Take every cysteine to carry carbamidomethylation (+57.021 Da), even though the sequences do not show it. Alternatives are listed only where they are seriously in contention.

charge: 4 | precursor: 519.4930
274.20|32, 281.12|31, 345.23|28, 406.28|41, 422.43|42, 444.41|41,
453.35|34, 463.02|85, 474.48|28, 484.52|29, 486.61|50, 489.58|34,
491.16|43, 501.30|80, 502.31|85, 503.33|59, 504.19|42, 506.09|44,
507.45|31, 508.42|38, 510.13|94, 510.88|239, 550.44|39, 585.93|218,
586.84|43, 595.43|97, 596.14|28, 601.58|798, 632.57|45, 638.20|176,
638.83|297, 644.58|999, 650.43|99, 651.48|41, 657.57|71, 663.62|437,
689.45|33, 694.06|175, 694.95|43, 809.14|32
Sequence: SGEGKTESEAQQPKPDSGDK [99%]
Modified residues: none
Monoisotopic mass: 2073.9451 Da
Explained intensity: 61%
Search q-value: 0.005
Precursor neutral mass: 2073.943 Da
Order not shown by the fragments: G4-K5, T6-E7, Q11-D16, S17-K20
Peak identities: 406.28 y4 | 550.44 y10^2 | 585.93 y11^2 | 650.43 y12^2 | 694.06 y13^2 | 463.02 y13^3 | 809.14 y15^2 | 601.58 y17^3 | 644.58 y18^3 | 663.62 y19^3 | 274.20 b3 | 689.45 b7

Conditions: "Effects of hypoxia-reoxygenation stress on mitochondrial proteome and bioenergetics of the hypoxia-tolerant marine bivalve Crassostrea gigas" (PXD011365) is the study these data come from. The analysed material came from Magallana gigas. Experimental condition: material: gill mitochondria; extract: phosphoprotein-enriched mitochondrial proteins. Digestion of the proteins employed trypsin. MS2 resolution: low (0.5 m/z tolerance).